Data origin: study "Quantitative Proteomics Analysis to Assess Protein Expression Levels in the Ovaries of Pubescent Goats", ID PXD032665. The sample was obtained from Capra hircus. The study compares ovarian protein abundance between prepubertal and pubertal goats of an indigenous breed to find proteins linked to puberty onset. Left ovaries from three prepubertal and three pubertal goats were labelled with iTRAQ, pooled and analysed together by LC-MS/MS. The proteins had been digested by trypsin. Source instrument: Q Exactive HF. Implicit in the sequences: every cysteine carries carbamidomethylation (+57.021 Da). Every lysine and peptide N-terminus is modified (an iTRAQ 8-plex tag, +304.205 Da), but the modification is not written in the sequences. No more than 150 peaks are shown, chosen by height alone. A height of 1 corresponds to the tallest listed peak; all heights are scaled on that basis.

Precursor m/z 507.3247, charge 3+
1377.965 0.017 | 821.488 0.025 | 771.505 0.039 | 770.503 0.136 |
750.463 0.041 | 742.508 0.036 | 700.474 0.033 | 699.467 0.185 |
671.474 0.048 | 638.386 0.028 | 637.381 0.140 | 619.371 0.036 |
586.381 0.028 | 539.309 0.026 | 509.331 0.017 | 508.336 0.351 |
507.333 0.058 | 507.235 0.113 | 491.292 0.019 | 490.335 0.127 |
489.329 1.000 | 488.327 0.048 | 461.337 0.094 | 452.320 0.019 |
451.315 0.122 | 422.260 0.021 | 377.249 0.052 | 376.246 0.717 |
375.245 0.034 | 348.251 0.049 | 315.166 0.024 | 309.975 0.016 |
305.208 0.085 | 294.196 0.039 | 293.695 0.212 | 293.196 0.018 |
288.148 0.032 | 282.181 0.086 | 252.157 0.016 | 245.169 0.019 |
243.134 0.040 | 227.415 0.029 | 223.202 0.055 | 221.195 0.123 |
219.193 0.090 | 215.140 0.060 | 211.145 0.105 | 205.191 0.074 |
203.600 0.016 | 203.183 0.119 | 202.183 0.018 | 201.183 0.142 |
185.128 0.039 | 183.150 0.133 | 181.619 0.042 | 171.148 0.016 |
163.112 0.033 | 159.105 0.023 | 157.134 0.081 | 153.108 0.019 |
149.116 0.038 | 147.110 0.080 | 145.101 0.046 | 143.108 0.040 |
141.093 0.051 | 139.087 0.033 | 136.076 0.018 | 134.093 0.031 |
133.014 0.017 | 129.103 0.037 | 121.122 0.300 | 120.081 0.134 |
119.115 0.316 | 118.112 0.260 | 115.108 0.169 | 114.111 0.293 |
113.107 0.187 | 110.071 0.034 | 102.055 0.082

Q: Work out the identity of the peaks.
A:
451.32 y_1
637.38 y_3
750.46 y_4
821.49 y_5
376.25 b_1
489.33 b_2
586.38 b_3
699.47 b_4
770.50 b_5
619.37 y_3-H2O
348.25 a_1
461.34 a_2
671.47 a_4
742.51 a_5
157.13 internal-LA-CO
183.15 internal-IP-CO
185.13 internal-LA
211.15 internal-IP
215.14 internal-LE-CO
243.13 internal-LE
282.18 internal-PLA
102.06 imm(E)
305.21 whole tag
113.11 reporter ion
114.11 reporter ion
115.11 reporter ion
118.11 reporter ion
119.12 reporter ion
121.12 reporter ion
377.25 b_1 13C
452.32 y_1 13C
490.34 b_2 13C
638.39 y_3 13C
700.47 b_4 13C
771.51 b_5 13C

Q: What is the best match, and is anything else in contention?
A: AIPLALEGK (prob. 0.99)

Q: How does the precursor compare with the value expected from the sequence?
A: Calculated m/z 507.3271 implies an error of -4.7 ppm.

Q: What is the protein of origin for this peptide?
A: Probable ATP-dependent RNA helicase DDX56 (DDX56, A0A452EKG4), residues 37 to 45; the same sequence is also encoded elsewhere (other genes: 3).

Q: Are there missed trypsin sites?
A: The peptide contains none.

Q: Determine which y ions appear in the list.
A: y1, y3, y4 and y5.